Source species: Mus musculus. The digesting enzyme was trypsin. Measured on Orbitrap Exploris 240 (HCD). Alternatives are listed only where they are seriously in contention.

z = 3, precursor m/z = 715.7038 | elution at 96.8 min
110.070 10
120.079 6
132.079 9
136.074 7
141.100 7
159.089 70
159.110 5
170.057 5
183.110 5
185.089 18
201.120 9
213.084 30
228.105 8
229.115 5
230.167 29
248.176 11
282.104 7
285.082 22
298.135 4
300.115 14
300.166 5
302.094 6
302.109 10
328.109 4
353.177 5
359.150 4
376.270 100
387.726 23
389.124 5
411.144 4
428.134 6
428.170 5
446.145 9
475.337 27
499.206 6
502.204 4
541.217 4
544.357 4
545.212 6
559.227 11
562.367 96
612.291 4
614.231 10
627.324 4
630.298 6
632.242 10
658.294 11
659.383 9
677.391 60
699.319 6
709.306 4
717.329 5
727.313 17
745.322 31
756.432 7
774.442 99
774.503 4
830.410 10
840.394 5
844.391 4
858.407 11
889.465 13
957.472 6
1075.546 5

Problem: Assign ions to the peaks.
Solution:
376.270	y1
475.337	y2
562.367	y3
677.391	y4
774.442	y5
387.726	y5^2
889.465	y6
1075.546	y7
201.120	b2
630.298	b7
745.322	b8
858.407	b9
957.472	b10
544.357	y3-H2O
659.383	y4-H2O
756.432	y5-H2O
183.110	b2-H2O
612.291	b7-H2O
727.313	b8-H2O
840.394	b9-H2O
717.329	a8
830.410	a9
185.089	DP-CO internal
213.084	DP internal
229.115	DL internal
282.104	PDS-H2O internal
300.115	PDS internal
300.166	IW internal
302.094	DAD internal
302.109	WD internal
328.109	DPD internal
359.150	VGSD internal
389.124	SDAD internal
159.089	imm(W)
230.167	whole tag

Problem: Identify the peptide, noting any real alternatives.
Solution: ISVGSDADLVIWDPDSVK[TMT6plex]
Assignment confidence: 0.99
Lower-ranked matches: none found

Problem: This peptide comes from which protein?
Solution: Dihydropyrimidinase-related protein 2 (Dpysl2, O08553), residues 401 to 418.